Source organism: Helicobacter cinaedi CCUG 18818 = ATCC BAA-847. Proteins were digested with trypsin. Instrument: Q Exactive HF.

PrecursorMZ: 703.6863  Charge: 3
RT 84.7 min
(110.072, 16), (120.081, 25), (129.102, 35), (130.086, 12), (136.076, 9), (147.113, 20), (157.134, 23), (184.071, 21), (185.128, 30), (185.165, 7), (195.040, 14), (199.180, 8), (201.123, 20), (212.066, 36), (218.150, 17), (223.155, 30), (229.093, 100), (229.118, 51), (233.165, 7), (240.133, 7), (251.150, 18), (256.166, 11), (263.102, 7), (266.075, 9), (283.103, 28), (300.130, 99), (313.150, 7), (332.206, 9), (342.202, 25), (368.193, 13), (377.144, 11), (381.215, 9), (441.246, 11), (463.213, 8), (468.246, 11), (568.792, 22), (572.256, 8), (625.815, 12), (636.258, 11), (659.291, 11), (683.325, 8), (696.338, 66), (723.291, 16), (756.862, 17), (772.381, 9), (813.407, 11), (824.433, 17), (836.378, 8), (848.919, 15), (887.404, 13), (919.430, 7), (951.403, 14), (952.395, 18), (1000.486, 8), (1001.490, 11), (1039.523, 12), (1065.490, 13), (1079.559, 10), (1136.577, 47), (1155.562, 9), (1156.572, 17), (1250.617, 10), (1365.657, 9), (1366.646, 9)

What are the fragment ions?
147.113 y1, 218.150 y2, 381.215 y3, 468.246 y4, 696.338 y6, 824.433 y7, 1039.523 y9, 1136.577 y10, 568.792 y10^2+, 1250.617 y11, 625.815 y11^2+, 1365.657 y12, 683.325 y12^2+, 756.862 y13^2+, 813.407 y14^2+, 848.919 y15^2+, 229.093 b2, 300.130 b3, 129.102 y1-H2O, 130.086 y1-NH3, 201.123 y2-NH3, 212.066 b2-NH3, 283.103 b3-NH3, 157.134 internal-AI-CO, 185.128 internal-AI, 256.166 internal-AIA, 263.102 internal-FD, 313.150 internal-PSQ, 377.144 internal-FDN, 441.246 internal-PSQK, 120.081 imm F, 136.076 imm Y

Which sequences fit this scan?
NNAIALFDNPSQKPMSYAK
Probability correct: 0.99

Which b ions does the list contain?
b2 and b3.

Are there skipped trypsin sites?
None.

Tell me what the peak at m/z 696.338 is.
The peak at m/z 696.338 belongs to y6, i.e. the last 6 residues (PMSYAK), charge 1+.